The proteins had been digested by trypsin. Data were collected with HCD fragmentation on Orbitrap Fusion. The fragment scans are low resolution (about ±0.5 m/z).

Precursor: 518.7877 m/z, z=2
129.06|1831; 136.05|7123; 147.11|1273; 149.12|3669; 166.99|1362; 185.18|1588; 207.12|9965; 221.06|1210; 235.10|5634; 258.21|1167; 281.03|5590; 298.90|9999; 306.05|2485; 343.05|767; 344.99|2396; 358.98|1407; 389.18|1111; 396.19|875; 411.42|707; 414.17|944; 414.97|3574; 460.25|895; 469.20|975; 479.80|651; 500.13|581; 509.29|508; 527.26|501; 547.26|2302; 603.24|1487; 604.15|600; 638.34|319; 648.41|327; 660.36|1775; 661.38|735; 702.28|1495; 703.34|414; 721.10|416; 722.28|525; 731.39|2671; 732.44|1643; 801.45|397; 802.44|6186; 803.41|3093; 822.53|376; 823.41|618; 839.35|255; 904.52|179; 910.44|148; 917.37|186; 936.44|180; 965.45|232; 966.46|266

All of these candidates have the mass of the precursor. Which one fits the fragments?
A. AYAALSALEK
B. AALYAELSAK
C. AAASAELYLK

Chosen: A (AYAALSALEK). b and y ions matched in the spectrum: 11 for A, 4 for B and 3 for C.

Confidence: very strong, 99%
Peak annotations: y1 at 147.11 | y3 at 389.18 | y4 at 460.25 | y5 at 547.26 | y6 at 660.36 | y7 at 731.39 | y8 at 802.44 | y9 at 965.45 | b2 at 235.10 | b3 at 306.05 | b7 at 648.41 | y1-H2O at 129.06 | y2-H2O at 258.21 | a2 at 207.12 | imm(Y) at 136.05 | y6 iso1 at 661.38 | y7 iso1 at 732.44 | y8 iso1 at 803.41